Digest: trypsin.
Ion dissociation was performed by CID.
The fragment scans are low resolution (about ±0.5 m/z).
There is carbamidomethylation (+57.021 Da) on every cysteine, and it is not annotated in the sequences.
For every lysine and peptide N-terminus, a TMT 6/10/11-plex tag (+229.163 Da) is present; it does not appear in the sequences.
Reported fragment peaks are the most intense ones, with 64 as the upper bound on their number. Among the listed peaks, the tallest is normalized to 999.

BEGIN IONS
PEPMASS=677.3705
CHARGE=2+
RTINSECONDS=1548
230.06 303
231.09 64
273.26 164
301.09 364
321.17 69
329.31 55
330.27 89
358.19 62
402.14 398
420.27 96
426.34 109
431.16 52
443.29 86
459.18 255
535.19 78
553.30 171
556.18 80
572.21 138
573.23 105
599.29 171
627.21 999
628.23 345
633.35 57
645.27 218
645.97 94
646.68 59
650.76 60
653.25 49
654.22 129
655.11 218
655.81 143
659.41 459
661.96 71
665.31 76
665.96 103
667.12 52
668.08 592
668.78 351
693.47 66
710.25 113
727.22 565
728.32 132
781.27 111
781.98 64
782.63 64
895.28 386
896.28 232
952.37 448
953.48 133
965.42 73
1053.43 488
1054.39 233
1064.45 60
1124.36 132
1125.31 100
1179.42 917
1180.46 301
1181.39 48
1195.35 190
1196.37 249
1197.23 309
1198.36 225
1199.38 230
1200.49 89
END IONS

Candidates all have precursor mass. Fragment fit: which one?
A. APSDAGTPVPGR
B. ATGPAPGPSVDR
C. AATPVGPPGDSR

ATGPAPGPSVDR, labeled B.

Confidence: 99%
Marked peaks:
* 301.09 = b1
* 402.14 = b2
* 431.16 = a3
* 459.18 = b3
* 556.18 = b4
* 573.23 = y5
* 599.29 = a5
* 627.21 = b5
* 628.23 = b5 M+1
* 668.08 = prec-18^2
* 710.25 = y7-17
* 727.22 = y7
* 728.32 = y7 M+1
* 781.27 = b7 or y8-17
* 895.28 = y9
* 896.28 = y9 M+1
* 952.37 = y10
* 953.48 = y10 M+1
* 965.42 = b9
* 1053.43 = y11
* 1054.39 = y11 M+1
* 1064.45 = b10
* 1179.42 = b11
* 1180.46 = b11 M+1